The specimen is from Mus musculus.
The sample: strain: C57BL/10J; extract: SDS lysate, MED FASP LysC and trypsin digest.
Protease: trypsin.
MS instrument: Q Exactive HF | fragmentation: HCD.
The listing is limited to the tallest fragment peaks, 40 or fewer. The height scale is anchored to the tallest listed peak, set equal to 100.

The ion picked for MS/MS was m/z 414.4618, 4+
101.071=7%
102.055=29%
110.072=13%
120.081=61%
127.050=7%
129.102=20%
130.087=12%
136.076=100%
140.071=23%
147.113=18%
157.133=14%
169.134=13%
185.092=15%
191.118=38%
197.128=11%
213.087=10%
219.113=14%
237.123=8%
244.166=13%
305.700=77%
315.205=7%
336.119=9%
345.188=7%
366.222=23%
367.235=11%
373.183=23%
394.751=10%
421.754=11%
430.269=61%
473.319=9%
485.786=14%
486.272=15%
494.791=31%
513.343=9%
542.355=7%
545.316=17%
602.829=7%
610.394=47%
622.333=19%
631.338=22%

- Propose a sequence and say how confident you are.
  ETYGDTEAICRRLK (99%)

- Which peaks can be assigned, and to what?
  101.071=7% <n/a>
102.055=29% <a1>
110.072=13% <n/a>
120.081=61% <n/a>
127.050=7% <n/a>
129.102=20% <y1-H2O>
130.087=12% <y1-NH3>
136.076=100% <imm(Y)>
140.071=23% <n/a>
147.113=18% <y1>
157.133=14% <n/a>
169.134=13% <n/a>
185.092=15% <n/a>
191.118=38% <n/a>
197.128=11% <n/a>
213.087=10% <b2-H2O>
219.113=14% <n/a>
237.123=8% <n/a>
244.166=13% <n/a>
305.700=77% <n/a>
315.205=7% <n/a>
336.119=9% <int(YGD)>
345.188=7% <n/a>
366.222=23% <n/a>
367.235=11% <n/a>
373.183=23% <n/a>
394.751=10% <y6²⁺>
421.754=11% <y7-NH3²⁺>
430.269=61% <y7²⁺>
473.319=9% <n/a>
485.786=14% <y8-H2O²⁺>
486.272=15% <n/a>
494.791=31% <y8²⁺>
513.343=9% <n/a>
542.355=7% <n/a>
545.316=17% <y9²⁺>
602.829=7% <y10²⁺>
610.394=47% <n/a>
622.333=19% <y11-H2O²⁺>
631.338=22% <y11²⁺>

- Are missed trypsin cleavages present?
  The enzyme failed to cut after R11 and R12, giving a count of 2.

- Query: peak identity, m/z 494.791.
  Peak m/z 494.791 -> y8²⁺: the last 8 residues (EAICRRLK), charge 2+.

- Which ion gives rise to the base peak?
  m/z 136.076: imm(Y), the immonium ion of tyrosine.